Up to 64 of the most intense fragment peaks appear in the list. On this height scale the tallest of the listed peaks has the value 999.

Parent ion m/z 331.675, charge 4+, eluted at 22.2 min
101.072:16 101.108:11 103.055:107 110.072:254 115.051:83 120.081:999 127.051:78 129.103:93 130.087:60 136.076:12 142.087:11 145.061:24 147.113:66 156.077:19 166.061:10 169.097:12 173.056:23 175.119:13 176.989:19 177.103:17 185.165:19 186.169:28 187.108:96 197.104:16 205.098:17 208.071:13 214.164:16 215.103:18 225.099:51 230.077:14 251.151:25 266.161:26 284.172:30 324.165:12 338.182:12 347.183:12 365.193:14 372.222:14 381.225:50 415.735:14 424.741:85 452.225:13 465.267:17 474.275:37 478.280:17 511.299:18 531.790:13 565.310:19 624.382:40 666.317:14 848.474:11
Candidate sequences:
1. FGGDVSHLNLHK [99%]
Modified residues: none
Molecular formula: C59H90N18O17
Explained intensity: 85%
Cleavages seen: 9 of 11
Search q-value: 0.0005
Neutral mass: 1322.671 Da
Matched peaks: 147.113 -> y1; 284.172 -> y2; 511.299 -> y4; 624.382 -> y5; 381.225 -> y6++; 848.474 -> y7; 424.741 -> y7++; 474.275 -> y8++; 531.790 -> y9++; 205.098 -> b2; 129.103 -> y1-H2O; 130.087 -> y1-NH3; 266.161 -> y2-H2O; 415.735 -> y7-H2O++; 465.267 -> y8-H2O++; 177.103 -> a2; 115.051 -> internal GG; 145.061 -> internal GD-CO; 169.097 -> internal VS-H2O; 173.056 -> internal GD; 187.108 -> internal VS; 197.104 -> internal SH-CO; 215.103 -> internal DV; 225.099 -> internal SH; 230.077 -> internal GGD; 251.151 -> internal HL; 324.165 -> internal VSH; 338.182 -> internal SHL; 365.193 -> internal HLN; 452.225 -> internal SHLN; 478.280 -> internal HLNL; 101.108 -> immonium K; 110.072 -> immonium H; 120.081 -> immonium F

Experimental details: Digest: trypsin. The measurements used Q Exactive HF as the mass spectrometer and HCD for fragmentation.